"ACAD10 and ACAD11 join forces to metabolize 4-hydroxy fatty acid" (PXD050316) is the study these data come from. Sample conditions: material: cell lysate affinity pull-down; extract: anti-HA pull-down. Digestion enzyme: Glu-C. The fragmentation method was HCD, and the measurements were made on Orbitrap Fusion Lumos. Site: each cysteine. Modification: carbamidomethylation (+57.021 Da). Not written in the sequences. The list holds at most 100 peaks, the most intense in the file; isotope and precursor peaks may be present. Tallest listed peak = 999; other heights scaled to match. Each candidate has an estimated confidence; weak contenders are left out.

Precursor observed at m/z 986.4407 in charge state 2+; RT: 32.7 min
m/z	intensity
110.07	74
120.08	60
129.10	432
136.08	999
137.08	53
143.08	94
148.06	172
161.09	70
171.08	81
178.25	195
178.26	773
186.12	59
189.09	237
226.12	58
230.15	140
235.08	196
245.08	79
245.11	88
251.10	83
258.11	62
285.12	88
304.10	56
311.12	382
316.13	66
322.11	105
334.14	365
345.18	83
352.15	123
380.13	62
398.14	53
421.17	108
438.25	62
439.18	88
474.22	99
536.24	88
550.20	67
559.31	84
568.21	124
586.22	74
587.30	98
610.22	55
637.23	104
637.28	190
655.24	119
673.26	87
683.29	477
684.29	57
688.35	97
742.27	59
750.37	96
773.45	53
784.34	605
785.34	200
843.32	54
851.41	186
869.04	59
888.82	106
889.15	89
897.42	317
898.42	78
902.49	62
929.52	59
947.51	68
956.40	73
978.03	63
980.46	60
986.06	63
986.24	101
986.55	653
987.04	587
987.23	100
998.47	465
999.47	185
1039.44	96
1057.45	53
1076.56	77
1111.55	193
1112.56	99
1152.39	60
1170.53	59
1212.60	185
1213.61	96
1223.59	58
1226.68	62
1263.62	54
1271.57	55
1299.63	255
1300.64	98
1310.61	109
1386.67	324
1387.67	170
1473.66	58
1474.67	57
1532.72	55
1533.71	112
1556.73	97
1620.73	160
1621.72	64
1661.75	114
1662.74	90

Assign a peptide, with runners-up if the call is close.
{"STYSM[Oxidation]SSTLTLTKDEYE": "confident, 99%"}

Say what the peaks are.
136.08 imm. Y | 137.08 imm. Y iso1 | 148.06 y1 | 161.09 a2 | 171.08 b2-H2O | 189.09 b2 | 230.15 internal TK | 235.08 internal SM[Oxidation] | 245.08 internal DE | 251.10 internal YS | 304.10 internal SM[Oxidation]S-H2O | 311.12 y2 | 322.11 internal SM[Oxidation]S | 334.14 b3-H2O | 345.18 internal TKD | 352.15 b3 | 380.13 internal YSM[Oxidation]-H2O | 398.14 internal YSM[Oxidation] | 421.17 b4-H2O | 439.18 b4 | 474.22 internal TKDE | 536.24 internal KDEY | 568.21 b5-H2O | 586.22 b5 | 655.24 b6-H2O | 673.26 b6 | 683.29 y5 | 684.29 y5 iso1 | 742.27 b7-H2O | 784.34 y6 | 785.34 y6 iso1 | 843.32 b8-H2O | 897.42 y7 | 898.42 y7 iso1 | 956.40 b9-H2O | 980.46 y8-H2O | 998.47 y8 | 999.47 y8 iso1 | 1057.45 b10-H2O | 1111.55 y9 | 1112.56 y9 iso1 | 1170.53 b11-H2O | 1212.60 y10 | 1213.61 y10 iso1 | 1271.57 b12-H2O | 1299.63 y11 | 1300.64 y11 iso1 | 1386.67 y12 | 1387.67 y12 iso1 | 1532.72 b14 | 1533.71 y13 | 1556.73 y14-CH4SO | 1620.73 y14 | 1661.75 b15 | 1662.74 b15 iso1